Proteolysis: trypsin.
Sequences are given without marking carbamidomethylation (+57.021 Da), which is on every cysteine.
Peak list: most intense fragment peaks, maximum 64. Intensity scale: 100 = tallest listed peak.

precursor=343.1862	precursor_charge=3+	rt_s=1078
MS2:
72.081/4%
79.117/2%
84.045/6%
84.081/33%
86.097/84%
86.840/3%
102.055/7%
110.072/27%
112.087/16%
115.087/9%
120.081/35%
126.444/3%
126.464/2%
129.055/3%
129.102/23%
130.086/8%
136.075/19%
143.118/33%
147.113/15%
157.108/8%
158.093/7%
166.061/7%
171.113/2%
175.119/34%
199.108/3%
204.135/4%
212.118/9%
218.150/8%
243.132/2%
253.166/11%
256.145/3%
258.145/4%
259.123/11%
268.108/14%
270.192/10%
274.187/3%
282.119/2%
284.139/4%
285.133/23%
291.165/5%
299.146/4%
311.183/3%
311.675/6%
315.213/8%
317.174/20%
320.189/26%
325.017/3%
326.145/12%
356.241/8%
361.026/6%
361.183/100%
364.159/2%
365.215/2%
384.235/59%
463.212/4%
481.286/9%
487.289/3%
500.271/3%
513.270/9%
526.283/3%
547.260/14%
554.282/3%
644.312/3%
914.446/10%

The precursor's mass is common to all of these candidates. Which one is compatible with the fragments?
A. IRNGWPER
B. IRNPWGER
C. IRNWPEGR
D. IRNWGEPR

Answer: B, IRNPWGER. The number of matched b and y ions is 5 for A, 8 for B, 6 for C and 5 for D.

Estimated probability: 99%
Peak identities: 175.119 y1; 361.183 y3; 547.260 y4; 644.312 y5; 914.446 y7; 270.192 b2; 384.235 b3; 481.286 b4; 157.108 y1-H2O; 158.093 y1-NH3; 253.166 b2-NH3; 356.241 a3; 256.145 PW-CO internal; 284.139 PW internal; 554.282 RNPW internal; 84.045 imm(E-H2O); 86.097 imm(L/I); 102.055 imm(E); 112.087 imm(R-NH3)